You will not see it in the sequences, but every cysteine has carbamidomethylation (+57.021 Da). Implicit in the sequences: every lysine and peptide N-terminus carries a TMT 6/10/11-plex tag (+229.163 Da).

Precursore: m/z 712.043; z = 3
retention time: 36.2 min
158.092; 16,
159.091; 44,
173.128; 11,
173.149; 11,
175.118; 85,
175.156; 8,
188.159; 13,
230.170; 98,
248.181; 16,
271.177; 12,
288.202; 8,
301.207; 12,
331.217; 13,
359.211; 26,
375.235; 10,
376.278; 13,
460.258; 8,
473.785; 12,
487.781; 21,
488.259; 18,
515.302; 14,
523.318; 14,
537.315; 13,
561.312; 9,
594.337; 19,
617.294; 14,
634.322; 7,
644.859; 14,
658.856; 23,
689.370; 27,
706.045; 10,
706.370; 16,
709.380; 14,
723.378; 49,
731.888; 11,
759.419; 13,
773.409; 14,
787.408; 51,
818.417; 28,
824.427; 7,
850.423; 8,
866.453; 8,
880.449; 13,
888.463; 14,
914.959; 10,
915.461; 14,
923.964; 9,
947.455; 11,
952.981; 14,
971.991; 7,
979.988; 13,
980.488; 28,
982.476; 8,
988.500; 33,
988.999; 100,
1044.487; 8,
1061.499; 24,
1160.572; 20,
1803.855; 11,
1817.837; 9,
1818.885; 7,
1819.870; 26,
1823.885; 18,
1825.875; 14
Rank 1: EEEKVNEEQWSLR
Chance of being right: 0.99
Alternative assignments: -
PTMs: only the fixed ones
Molecular formula: C87[13C]8H150N22[15N]2O31
Explained intensity: 60%
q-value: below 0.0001
From protein: E3 ubiquitin-protein ligase UBR5 (UBR5, O95071)
Organism: Homo sapiens
Measured neutral mass: 2133.107 Da
Explained peaks:
158.092 y1-NH3
159.091 W immonium
175.118 y1
230.170 intact tag
271.177 y2-NH3
288.202 y2
331.217 a1
359.211 b1
375.235 y3
460.258 a2
487.781 b4 2+
488.259 b2
537.315 b5 2+
561.312 y4
594.337 b6 2+
617.294 b3
658.856 b7 2+
689.370 y5
706.045 precursor-H2O 3+
706.370 precursor-NH3 3+
723.378 b8 2+
759.419 y10 2+
787.408 b9 2+
818.417 y6
880.449 b10 2+
888.463 y12 2+
914.959 b11-H2O 2+
915.461 b11-NH3 2+
923.964 b11 2+
947.455 y7
971.991 b12-NH3 2+
1061.499 y8
1160.572 y9

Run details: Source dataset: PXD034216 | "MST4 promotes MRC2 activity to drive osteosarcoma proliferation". Sample source (organism): Homo sapiens. Sample conditions: strain: SaOS-2; material: osteosarcoma cells; tmt mix: MST4 overexpression and empty vector control, three replicates each. Protease used: trypsin. Spectra were recorded on Orbitrap Fusion using HCD fragmentation.